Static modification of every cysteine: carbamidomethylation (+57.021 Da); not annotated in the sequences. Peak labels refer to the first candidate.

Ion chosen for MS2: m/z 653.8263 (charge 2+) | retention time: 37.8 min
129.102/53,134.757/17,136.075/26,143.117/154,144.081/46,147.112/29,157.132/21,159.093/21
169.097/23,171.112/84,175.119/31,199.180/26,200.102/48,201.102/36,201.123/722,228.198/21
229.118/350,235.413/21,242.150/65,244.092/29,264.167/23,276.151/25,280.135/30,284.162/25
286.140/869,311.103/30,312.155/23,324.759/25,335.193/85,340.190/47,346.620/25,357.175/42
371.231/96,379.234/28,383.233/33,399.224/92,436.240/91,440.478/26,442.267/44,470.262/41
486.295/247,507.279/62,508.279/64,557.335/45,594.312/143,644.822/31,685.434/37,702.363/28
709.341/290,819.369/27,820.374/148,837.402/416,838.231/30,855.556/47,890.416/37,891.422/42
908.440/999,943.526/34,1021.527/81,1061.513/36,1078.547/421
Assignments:
ion	m/z
y1-H2O	129.102
internal-LG-CO	143.117
y1	147.112
internal-LG	171.112
internal-AQ	200.102
a2	201.123
b2	229.118
internal-GLA	242.150
internal-QD	244.092
b3	286.140
y3	335.193
a4	371.231
b4	399.224
y4	436.240
a5	442.267
b5	470.262
y5	507.279
y6	594.312
parent-H2O^2+	644.822
y7	709.341
y8-NH3	820.374
y8	837.402
y9-H2O	890.416
y9-NH3	891.422
y9	908.440
y10	1021.527
y11-NH3	1061.513
y11	1078.547
Assignment: DLGLAQDSATSTK
Posterior probability: 0.99
Molecular formula: C53H91N15O23 | Monoisotopic mass: 1305.6412 Da | Explained intensity: 82% | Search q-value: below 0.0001 | Organism: Homo sapiens | Precursor neutral mass: 1305.638 Da | Stretches of unproven order: D1-L2, S11-T12

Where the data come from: Source organism: Homo sapiens. The sample: material: retinal pigment epithelium, organelle-enriched fraction; clinical group: no AMD (Minnesota Grading System stage 1). Protease: trypsin. MS/MS acquired on Orbitrap Fusion Lumos.